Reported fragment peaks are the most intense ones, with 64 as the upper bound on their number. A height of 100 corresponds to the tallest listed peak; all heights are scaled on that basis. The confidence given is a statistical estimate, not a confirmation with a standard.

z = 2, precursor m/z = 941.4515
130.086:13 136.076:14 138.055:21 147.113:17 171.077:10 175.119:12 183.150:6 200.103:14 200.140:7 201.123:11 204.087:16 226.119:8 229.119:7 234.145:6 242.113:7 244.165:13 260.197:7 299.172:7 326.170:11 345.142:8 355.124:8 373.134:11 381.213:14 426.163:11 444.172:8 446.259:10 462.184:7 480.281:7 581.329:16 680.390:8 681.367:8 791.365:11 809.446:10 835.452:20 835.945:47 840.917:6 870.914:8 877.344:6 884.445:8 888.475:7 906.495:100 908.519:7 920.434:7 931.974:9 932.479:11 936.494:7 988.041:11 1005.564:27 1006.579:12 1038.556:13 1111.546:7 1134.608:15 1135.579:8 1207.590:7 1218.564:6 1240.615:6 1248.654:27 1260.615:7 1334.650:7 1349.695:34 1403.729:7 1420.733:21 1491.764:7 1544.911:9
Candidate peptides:
1. SN(+0.98)STAATNEVPEVTVFSK, probability 90%
Chemical formula: C80H128N20O32
Error: -6.3 ppm
Intensity explained: 49%
Cleavages seen: 14 of 17
Order not fixed by the main ion series: S1-T4
Assigned peaks: y(1)-NH3 at 130.086, y(1) at 147.113, VT internal at 201.123, EV internal at 229.119, y(2) at 234.145, EVP internal at 326.170, TNE internal at 345.142, b(4)-H2O at 373.134, y(3) at 381.213, b(5)-H2O at 444.172, b(5) at 462.184, y(4) at 480.281, y(5) at 581.329, y(6) at 680.390, y(7) at 809.446, b(9) at 877.344, y(8)-H2O at 888.475, y(8) at 906.495, y(9) at 1005.564, y(10) at 1134.608, y(11) at 1248.654, y(12) at 1349.695, y(13) at 1420.733, y(14) at 1491.764

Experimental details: The sample material stems from Homo sapiens. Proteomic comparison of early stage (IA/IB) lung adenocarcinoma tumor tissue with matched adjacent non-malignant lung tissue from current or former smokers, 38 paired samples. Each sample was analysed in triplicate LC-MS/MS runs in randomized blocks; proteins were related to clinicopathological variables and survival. The sample: material: lung tissue; clinical group: lung adenocarcinoma tumor; method: nanoLC-MS/MS, Q Exactive Plus, data-dependent, label-free. Digestion enzyme: trypsin. For these spectra the fragmentation method was HCD.